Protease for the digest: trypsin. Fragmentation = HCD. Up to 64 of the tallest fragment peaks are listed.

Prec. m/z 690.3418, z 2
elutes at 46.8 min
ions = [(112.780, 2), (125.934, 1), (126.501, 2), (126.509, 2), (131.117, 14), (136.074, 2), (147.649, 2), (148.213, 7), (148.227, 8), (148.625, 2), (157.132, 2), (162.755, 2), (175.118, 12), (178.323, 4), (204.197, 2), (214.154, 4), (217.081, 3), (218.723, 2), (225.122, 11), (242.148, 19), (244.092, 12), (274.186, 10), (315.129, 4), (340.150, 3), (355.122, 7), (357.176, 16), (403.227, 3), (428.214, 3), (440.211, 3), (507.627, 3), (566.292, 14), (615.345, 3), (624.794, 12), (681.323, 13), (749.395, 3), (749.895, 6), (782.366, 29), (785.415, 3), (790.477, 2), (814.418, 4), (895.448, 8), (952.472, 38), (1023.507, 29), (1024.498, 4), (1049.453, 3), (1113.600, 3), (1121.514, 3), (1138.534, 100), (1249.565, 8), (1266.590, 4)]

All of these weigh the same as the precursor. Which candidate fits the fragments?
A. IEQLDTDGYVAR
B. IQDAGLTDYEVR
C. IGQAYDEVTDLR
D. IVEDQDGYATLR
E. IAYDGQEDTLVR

B

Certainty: confident, 99%
Marked peaks: y1 +R = 175.118; y2 +V = 274.186; y3 +E = 403.227; y4 +Y = 566.292; y5 +D = 681.323; y6 +T = 782.366; y7 +L = 895.448; y8 +G = 952.472; y9 +A = 1023.507; y10 +D = 1138.534; y11 +Q = 1266.590; b2 +IQ = 242.148; b3 +D = 357.176; b4 +A = 428.214; y10-NH3 = 1121.514; y11-NH3 = 1249.565; y11-H2O++ = 624.794; b2-NH3 = 225.122; b3-NH3 = 340.150; a2 = 214.154; internal TD = 217.081; internal QD = 244.092; internal QDA = 315.129; Imm-Y = 136.074